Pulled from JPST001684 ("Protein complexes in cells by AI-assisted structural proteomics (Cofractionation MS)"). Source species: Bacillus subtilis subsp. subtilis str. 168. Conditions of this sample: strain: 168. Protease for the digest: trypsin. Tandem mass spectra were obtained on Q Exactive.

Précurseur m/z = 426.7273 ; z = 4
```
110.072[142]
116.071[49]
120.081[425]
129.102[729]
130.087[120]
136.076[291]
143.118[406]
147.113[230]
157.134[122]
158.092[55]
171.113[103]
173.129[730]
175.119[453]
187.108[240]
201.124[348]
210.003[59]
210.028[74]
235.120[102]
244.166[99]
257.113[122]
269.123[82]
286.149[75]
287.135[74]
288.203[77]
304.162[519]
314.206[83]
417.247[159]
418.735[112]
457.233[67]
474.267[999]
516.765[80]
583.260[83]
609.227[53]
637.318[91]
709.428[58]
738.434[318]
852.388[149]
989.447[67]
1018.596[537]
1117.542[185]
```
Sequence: KYGSVPHSGFGLGLER
Certainty: good, 90%
Modifications: none | Molecular formula: C77H118N22O22 | Theoretical neutral mass: 1702.8791 Da | Precursor mass error: +0.6 ppm | Cleavages seen: 7 of 15 | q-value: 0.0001 | Source protein: Asparagine--tRNA ligase (asnS, P39772) | Precursor neutral mass: 1702.880 Da | Stretches of unproven order: K1-S8, F10-G11
Peak assignments: 110.072 -> imm H | 120.081 -> imm F | 136.076 -> imm Y | 158.092 -> y1-NH3 | 175.119 -> y1 | 286.149 -> b8+++ | 287.135 -> y2-NH3 | 304.162 -> y2 | 417.247 -> y3 | 457.233 -> b9++ | 474.267 -> y4 | 583.260 -> internal PHSGFG | 1117.542 -> b11